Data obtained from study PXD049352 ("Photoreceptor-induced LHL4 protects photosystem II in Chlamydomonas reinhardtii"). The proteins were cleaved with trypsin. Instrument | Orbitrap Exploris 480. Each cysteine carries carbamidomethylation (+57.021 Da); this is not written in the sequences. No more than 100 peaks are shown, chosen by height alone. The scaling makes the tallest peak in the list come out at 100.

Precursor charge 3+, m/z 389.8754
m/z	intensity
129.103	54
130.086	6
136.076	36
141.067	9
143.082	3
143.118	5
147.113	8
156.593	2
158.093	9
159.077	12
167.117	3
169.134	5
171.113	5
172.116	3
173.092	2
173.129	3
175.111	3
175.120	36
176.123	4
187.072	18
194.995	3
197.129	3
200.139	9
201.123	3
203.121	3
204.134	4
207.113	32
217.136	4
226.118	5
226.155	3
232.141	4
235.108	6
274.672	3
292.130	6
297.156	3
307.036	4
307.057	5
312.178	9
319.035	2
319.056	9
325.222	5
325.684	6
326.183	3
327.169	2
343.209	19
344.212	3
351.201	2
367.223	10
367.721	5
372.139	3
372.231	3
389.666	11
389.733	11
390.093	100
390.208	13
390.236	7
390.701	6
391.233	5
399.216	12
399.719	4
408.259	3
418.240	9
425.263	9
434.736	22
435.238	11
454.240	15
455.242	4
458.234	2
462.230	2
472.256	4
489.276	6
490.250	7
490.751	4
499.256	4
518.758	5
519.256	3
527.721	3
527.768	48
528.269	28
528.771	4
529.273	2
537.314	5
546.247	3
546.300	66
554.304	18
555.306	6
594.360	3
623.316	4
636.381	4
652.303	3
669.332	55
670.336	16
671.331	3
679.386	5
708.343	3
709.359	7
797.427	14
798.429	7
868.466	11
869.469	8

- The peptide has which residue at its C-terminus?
  Arginine, i.e. R.

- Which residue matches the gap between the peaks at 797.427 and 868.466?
  Taking the difference yields 71.039, in agreement with alanine (A), residue mass 71.037.

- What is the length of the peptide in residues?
  Number of residues: 10.

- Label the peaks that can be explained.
  143.118 (a2); 156.593 (y2(2+)); 158.093 (y1-NH3); 171.113 (b2); 175.120 (y1); 176.123 (y1 13C); 312.178 (y2); 399.216 (y6(2+)); 399.719 (y6(2+) 13C); 425.263 (y3); 434.736 (y7(2+)); 435.238 (y7(2+) 13C); 490.250 (y8-H2O(2+)); 490.751 (y8-H2O(2+) 13C); 499.256 (y8(2+)); 518.758 (y9-H2O(2+)); 519.256 (y9-H2O(2+) 13C); 527.768 (y9(2+)); 528.269 (y9(2+) 13C); 528.771 (y9(2+) 13C2); 529.273 (y9(2+) 13C3); 554.304 (y4); 555.306 (y4 13C); 652.303 (y5-NH3); 669.332 (y5); 670.336 (y5 13C); 797.427 (y6); 798.429 (y6 13C); 868.466 (y7); 869.469 (y7 13C)

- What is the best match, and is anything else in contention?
  IGEAKDELHR
Probability: 0.99
Runners-up: -

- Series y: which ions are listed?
  y1, y2, y3, y4, y5, y6, y7, y8 and y9.

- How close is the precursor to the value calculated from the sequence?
  The deviation from the calculated m/z of 389.8754 is 0.0 ppm.

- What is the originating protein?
  ADP-ribosylation factor (CHLRE_02g142687v5, A8IL29), residues 100 to 109.